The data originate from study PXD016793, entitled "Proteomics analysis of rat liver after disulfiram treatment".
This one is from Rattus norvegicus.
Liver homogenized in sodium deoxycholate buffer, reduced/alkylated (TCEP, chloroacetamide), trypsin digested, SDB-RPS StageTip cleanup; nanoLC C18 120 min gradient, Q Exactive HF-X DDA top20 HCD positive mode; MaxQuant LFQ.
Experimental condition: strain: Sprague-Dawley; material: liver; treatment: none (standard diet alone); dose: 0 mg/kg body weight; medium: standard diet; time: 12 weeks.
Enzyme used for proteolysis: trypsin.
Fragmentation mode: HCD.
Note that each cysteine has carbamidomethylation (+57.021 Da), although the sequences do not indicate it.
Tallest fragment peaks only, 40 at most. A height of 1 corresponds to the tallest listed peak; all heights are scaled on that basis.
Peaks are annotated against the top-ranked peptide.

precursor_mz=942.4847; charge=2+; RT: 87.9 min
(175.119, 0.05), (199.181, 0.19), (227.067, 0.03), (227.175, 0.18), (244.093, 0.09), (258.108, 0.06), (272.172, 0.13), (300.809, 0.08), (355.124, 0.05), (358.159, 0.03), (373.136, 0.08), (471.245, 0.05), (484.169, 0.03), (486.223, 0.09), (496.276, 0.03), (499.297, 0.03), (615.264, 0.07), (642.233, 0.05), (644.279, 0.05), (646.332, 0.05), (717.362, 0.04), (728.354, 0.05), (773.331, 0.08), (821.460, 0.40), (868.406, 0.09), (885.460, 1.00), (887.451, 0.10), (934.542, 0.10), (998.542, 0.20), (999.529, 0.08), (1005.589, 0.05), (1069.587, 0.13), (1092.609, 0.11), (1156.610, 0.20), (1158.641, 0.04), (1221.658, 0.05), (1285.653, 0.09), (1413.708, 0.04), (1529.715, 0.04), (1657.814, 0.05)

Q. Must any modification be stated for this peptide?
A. Yes. On the peptide: oxidation on M13.

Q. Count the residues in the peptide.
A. A total of 17 residues.

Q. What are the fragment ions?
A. y(1) +R at 175.119; y(2) +P at 272.172; y(4) +VQ at 499.297; y(5) +M[Oxidation] at 646.332; y(6) +A at 717.362; y(8) +PA at 885.460; y(9) +L at 998.542; y(10) +A at 1069.587; y(11) +S at 1156.610; y(12) +E at 1285.653; y(13) +Q at 1413.708; b(2) +IL at 227.175; b(4) +ED at 471.245; b(6) +QE at 728.354; y(8)-CH4SO at 821.460; y(9)-CH4SO at 934.542; y(10)-CH4SO at 1005.589; y(11)-CH4SO at 1092.609; y(12)-CH4SO at 1221.658; b(8)-H2O at 868.406; a(2) at 199.181; internal DQ at 244.093; internal QE at 258.108; internal EDQ-H2O at 355.124; internal LED at 358.159; internal EDQ at 373.136

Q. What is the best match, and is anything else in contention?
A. ILEDQESALPAAM[Oxidation]VQPR (99%)